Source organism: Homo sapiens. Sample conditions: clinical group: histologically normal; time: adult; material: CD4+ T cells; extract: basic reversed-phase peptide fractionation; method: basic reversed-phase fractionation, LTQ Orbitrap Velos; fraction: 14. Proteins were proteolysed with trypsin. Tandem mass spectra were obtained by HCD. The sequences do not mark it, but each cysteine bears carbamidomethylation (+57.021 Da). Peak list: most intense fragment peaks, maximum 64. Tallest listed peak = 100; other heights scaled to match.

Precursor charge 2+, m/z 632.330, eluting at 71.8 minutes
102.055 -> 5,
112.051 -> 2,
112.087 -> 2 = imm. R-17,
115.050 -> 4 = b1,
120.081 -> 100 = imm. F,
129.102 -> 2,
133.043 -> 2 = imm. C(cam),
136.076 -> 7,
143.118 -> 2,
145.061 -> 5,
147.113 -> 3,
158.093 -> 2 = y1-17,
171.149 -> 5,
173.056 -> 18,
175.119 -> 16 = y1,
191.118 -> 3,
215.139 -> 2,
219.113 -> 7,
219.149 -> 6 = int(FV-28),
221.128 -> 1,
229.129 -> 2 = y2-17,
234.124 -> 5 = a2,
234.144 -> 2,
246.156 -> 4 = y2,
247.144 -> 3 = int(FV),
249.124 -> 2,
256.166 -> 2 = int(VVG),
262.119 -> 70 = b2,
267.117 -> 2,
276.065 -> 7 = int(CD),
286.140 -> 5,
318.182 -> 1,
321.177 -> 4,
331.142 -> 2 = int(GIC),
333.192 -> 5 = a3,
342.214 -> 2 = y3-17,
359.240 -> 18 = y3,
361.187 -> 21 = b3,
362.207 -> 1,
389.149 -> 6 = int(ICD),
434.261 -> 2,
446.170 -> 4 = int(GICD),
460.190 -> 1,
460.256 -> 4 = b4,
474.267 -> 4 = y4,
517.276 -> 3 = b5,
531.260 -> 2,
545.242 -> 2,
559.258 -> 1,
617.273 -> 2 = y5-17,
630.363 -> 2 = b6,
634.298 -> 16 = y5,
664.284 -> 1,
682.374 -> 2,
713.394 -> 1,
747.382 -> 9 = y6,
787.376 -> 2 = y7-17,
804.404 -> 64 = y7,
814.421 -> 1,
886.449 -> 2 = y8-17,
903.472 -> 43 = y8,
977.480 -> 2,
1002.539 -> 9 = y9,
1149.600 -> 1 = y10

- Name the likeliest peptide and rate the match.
  #1 [Carbamyl]-AFVVGICDLAR - near certain

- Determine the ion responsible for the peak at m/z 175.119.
  m/z 175.119 = y1; the last residue (R), charge 1+.

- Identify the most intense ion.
  The peak at m/z 120.081 is imm. F: the immonium ion of phenylalanine.